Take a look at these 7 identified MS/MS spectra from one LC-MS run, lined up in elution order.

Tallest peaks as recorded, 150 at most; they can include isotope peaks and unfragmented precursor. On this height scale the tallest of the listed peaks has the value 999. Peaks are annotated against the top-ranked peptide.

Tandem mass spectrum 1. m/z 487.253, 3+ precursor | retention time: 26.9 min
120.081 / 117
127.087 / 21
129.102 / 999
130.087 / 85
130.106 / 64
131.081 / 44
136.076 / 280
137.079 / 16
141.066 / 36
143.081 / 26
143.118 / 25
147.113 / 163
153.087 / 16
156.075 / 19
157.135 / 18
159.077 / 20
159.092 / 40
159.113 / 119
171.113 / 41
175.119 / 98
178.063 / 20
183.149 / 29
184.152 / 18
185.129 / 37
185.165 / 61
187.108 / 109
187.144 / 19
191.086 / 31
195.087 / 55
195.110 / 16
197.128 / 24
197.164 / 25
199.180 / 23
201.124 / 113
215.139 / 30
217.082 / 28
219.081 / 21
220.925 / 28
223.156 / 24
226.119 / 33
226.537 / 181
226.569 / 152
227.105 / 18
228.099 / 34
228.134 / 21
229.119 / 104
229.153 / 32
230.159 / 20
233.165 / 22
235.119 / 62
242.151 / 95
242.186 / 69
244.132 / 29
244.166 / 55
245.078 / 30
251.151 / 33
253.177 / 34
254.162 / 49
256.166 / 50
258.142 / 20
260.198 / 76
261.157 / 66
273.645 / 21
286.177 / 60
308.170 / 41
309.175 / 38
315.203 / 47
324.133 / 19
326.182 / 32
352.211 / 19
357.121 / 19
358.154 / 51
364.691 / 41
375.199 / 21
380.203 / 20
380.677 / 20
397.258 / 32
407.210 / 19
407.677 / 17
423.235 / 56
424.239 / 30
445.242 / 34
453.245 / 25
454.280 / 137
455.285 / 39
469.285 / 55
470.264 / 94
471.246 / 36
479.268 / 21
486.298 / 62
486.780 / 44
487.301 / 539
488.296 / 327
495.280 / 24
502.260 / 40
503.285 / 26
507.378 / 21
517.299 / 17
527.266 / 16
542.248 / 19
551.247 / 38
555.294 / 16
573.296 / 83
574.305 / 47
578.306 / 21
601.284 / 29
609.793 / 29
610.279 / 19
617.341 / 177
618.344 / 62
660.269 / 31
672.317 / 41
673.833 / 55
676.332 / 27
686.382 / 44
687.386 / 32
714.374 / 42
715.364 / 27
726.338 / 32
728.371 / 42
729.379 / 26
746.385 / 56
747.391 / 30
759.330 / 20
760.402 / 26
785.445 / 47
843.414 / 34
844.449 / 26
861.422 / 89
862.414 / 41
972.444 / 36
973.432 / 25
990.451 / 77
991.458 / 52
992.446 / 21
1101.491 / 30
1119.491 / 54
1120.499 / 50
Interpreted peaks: y1 +K 147.113, y2 +L 260.198, y3 +H 397.258, y4 +G 454.280, y5 +Y 617.341, y6 +E 746.385, y7 +D 861.422, y8 +E 990.451, y9 +E 1119.491, y10^2+ +V 609.793, y11^2+ +K 673.833, b2 +IK 242.186, b6 714.374, b7 +E 843.414, y1-H2O 129.102, y1-NH3 130.087, y6-H2O 728.371, y6-H2O^2+ 364.691, y8-H2O 972.444, y8-NH3 973.432, y9-H2O 1101.491, y9-H2O^2+ 551.247, y10-NH3^2+ 601.284, internal GHL 308.170, internal YGH 358.154, immonium Y 136.076, y1-H2O isotope 130.106, immonium Y isotope 137.079, y4 isotope 455.285, y5 isotope 618.344, y6-H2O isotope 729.379, y6 isotope 747.391, y8 isotope 991.458, y9 isotope 1120.499
Top hit: IKVEEDEYGHLK - firm

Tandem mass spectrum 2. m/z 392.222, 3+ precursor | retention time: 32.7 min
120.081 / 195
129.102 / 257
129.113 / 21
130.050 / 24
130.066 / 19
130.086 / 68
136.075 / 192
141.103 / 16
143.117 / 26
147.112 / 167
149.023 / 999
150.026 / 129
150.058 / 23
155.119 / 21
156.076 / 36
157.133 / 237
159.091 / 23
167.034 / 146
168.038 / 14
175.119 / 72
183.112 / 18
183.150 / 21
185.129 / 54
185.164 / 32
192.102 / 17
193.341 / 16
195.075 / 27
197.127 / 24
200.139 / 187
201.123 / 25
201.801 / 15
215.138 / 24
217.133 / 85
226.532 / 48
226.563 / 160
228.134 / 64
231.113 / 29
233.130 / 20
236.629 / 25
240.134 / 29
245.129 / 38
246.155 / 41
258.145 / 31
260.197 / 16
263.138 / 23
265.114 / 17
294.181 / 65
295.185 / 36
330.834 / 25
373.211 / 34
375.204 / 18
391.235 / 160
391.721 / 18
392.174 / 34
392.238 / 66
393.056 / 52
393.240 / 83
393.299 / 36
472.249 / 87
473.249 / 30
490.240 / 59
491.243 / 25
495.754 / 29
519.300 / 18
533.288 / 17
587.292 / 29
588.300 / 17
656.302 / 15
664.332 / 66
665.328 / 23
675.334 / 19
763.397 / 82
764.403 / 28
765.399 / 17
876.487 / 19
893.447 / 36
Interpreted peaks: y1 +K 147.112, y4 +EKE 533.288, y5 +M 664.332, y6 +V 763.397, y7 +I 876.487, b2 +AL 185.129, y1-H2O 129.102, y1-NH3 130.086, y2-H2O 258.145, y2-NH3^2+ 130.066, a2 157.133, y6 isotope 764.403
Top hit: ALNIVMEKEK - firm

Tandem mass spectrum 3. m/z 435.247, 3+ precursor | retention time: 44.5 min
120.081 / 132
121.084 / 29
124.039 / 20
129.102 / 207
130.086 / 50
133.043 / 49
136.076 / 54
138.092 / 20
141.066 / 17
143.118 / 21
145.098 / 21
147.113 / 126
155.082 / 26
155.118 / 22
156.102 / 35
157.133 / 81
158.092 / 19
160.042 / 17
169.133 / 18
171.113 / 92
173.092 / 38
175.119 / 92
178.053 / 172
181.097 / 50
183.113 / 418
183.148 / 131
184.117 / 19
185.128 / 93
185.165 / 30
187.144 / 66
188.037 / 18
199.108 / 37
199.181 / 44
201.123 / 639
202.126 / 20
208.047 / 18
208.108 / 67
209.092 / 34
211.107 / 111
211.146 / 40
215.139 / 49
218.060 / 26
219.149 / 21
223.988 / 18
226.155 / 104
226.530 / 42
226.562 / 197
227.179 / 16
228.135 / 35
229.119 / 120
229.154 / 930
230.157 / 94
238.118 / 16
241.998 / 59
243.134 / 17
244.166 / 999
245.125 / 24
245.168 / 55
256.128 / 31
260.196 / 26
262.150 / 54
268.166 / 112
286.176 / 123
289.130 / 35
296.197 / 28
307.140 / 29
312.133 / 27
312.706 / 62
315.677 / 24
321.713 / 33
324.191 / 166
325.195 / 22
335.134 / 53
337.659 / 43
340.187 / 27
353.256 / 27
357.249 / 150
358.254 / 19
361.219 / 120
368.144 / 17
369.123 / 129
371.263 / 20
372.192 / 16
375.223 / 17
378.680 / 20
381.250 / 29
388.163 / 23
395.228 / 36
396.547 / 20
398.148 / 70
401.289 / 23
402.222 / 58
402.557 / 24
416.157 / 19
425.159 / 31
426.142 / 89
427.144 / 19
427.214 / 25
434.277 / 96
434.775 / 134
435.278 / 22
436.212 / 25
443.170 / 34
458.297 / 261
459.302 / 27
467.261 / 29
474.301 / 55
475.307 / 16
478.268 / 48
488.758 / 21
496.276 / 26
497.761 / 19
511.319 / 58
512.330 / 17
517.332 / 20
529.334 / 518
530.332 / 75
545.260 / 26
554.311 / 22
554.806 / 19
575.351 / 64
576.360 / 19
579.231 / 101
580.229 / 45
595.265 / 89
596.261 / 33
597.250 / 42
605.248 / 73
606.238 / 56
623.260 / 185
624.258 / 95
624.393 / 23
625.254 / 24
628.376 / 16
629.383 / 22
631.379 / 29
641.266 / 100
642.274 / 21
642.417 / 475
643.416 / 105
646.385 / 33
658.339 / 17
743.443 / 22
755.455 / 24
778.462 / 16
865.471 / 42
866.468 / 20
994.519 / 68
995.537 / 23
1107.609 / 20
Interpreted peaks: y1 +K 147.113, y2 +L 260.196, y4 +EK 517.332, y5 +N 631.379, y7 +SF 865.471, y8 +E 994.519, y8^2+ 497.761, y9 +L 1107.609, y9^2+ 554.311, y10^3+ +P 402.222, y1-H2O 129.102, y1-NH3 130.086, y3-NH3 371.263, y8-H2O^2+ 488.758, a2 169.133, immonium F 120.081, immonium F isotope 121.084, y10^3+ isotope 402.557, y7 isotope 866.468
Top hit: VPLESFNEKLK - good
Further peaks fit a co-eluting peptide: ADKETLATLVSR [z=3] - y1 175.119, y2 262.150, y3 361.219, y4 474.301, b5 545.260, y5 575.351, y6 646.385, b6 658.339

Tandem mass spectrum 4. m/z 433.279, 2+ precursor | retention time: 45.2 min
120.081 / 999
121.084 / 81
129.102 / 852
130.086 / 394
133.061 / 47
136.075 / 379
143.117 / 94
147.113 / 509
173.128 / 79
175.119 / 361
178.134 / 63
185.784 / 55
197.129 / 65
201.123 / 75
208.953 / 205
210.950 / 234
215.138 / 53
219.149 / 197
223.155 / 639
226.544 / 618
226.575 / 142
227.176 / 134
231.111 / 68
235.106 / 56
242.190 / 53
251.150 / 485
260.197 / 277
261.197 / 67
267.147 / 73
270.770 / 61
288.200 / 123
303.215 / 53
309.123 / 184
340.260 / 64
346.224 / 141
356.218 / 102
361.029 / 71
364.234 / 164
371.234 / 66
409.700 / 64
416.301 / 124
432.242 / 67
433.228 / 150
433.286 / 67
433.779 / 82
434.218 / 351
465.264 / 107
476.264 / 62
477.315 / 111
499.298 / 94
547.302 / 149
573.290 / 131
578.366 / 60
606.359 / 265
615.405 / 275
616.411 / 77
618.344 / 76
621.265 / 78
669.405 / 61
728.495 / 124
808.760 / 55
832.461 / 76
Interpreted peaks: y1 +K 147.113, y2 +L 260.197, y5 +LLE 615.405, y6 +I 728.495, b2 +HI 251.150, b3 +L 364.234, b4 +L 477.315, b5 +E 606.359, y1-H2O 129.102, y1-NH3 130.086, y3-H2O 371.234, b3-H2O 346.224, a2 223.155, a5 578.366, internal ILL 340.260, internal LLE 356.218, y5 isotope 616.411
Top hit: HILLELK - firm

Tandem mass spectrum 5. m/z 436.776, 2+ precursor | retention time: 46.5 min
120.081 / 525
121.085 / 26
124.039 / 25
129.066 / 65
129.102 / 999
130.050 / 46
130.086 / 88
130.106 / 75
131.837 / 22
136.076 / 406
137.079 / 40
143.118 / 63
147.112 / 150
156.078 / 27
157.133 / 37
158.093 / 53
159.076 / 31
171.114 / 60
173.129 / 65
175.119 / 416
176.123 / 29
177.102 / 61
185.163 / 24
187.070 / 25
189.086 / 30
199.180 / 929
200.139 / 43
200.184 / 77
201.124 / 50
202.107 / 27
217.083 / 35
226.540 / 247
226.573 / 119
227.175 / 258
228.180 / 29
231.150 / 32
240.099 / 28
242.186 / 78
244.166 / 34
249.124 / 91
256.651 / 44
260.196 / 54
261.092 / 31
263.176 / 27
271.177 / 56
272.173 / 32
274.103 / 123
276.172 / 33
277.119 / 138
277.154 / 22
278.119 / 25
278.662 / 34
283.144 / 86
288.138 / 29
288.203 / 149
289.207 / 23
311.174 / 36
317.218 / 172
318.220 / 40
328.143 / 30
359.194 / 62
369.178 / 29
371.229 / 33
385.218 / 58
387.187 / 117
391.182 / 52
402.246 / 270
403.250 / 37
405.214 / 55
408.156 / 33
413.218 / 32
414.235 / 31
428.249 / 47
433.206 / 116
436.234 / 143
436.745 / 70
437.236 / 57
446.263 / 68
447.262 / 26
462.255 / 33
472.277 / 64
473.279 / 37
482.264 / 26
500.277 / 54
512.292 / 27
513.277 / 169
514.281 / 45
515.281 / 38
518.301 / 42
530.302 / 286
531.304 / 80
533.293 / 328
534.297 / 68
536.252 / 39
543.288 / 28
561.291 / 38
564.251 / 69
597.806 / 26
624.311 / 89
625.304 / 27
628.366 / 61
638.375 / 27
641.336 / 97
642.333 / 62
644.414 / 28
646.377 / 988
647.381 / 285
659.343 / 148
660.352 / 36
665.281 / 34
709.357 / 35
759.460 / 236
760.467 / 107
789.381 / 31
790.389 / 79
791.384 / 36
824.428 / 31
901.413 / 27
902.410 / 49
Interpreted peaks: y1 +K 147.112, y2 +L 260.196, y3 +G 317.218, y4 +E 446.263, y5 +S 533.293, y6 +I 646.377, y7 +I 759.460, b2 +II 227.175, y1-H2O 129.102, y1-NH3 130.086, y4-H2O 428.249, y6-H2O 628.366, y7-H2O^2+ 371.229, a2 199.180, internal SEG 274.103, internal ISEG 387.187, y1-H2O isotope 130.106, a2 isotope 200.184, b2 isotope 228.180, y3 isotope 318.220, y4 isotope 447.262, y5 isotope 534.297, y6 isotope 647.381, y7 isotope 760.467
Top hit: IIISEGLK - firm
Further peaks fit a co-eluting peptide: IKFEMEQNLR [z=3] - y1 175.119, b2 242.186, y2 288.203, y3 402.246, y4 530.302, y5 659.343, y6 790.389

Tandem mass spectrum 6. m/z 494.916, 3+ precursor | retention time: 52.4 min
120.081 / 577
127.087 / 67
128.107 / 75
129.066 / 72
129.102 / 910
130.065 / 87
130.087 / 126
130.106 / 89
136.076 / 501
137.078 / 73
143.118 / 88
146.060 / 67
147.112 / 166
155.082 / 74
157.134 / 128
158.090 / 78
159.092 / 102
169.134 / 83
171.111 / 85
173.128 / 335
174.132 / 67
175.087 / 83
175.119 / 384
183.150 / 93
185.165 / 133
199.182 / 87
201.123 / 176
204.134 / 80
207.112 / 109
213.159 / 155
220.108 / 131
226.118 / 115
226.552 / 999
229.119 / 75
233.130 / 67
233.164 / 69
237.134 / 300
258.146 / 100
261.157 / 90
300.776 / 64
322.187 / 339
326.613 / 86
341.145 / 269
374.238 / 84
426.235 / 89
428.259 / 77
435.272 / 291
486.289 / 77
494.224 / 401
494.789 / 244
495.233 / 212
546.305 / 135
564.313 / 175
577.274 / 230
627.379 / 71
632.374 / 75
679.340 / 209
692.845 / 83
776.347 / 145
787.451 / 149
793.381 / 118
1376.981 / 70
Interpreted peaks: y1 +R 175.119, y2 +F 322.187, y3 +I 435.272, y4 +E 564.313, y5 +D 679.340, y6 +N 793.381, b2 +VH 237.134, b5 +PQD 577.274, y1-NH3 158.090, y4-H2O 546.305, internal PQD 341.145, immonium F 120.081
Top hit: VHPQDLNDEIFR - firm

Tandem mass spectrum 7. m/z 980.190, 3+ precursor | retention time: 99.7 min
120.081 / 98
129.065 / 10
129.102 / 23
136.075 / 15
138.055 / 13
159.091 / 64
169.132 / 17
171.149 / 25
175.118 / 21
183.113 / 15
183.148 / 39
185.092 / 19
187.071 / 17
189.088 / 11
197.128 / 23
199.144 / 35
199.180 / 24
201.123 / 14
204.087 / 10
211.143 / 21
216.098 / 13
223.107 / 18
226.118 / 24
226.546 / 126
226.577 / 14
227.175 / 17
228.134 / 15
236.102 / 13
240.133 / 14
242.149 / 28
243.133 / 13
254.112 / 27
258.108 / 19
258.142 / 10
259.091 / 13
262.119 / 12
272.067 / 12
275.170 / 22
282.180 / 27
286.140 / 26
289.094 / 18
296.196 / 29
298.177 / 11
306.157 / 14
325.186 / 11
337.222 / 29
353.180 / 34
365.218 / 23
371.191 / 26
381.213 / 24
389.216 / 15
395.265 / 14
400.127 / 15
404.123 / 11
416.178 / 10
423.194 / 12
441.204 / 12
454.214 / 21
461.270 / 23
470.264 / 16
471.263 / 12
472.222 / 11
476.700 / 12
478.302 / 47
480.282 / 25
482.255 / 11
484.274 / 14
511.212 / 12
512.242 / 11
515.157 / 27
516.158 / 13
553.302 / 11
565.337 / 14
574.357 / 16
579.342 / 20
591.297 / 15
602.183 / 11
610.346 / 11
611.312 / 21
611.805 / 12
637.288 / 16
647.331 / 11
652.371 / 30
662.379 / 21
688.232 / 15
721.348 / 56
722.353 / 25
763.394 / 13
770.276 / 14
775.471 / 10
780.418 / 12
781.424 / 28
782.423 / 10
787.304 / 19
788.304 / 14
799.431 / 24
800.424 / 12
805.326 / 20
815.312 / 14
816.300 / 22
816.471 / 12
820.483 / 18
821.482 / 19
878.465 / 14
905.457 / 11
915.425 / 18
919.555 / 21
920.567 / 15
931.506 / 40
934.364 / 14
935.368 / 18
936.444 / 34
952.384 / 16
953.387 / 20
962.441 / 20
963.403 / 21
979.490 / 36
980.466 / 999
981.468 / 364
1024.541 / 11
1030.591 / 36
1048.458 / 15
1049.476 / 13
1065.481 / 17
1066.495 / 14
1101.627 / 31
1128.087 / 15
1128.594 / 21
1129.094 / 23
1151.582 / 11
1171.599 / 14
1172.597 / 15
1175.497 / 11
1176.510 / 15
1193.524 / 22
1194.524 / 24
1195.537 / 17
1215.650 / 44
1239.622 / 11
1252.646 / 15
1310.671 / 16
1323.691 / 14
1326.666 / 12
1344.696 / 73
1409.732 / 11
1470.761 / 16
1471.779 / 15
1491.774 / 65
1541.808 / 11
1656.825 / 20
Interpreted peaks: y1 +R 175.118, y5 610.346, y11 1252.646, y12 +A 1323.691, y13 +F 1470.761, y14 +A 1541.808, y15 +D 1656.825, y16^2+ +V 878.465, y21^2+ 1128.087, y22^2+ +S 1171.599, b2 +LL 227.175, b4 +EQ 484.274, b5-H2O 579.342, a2 199.180, immonium F 120.081, y21^2+ isotope 1128.594, y21^2+ 2nd isotope 1129.094
Top hit: LLEQLSPSTTIVDAFATADEILHQAVR - good

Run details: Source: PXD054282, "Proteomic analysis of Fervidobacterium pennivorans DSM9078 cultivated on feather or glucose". Sample source (organism): Fervidobacterium pennivorans DSM 9078. Conditions of this sample: strain: DSM 9078; genome: CP003260. Proteolysis: trypsin. Acquisition was done on Orbitrap Exploris 480.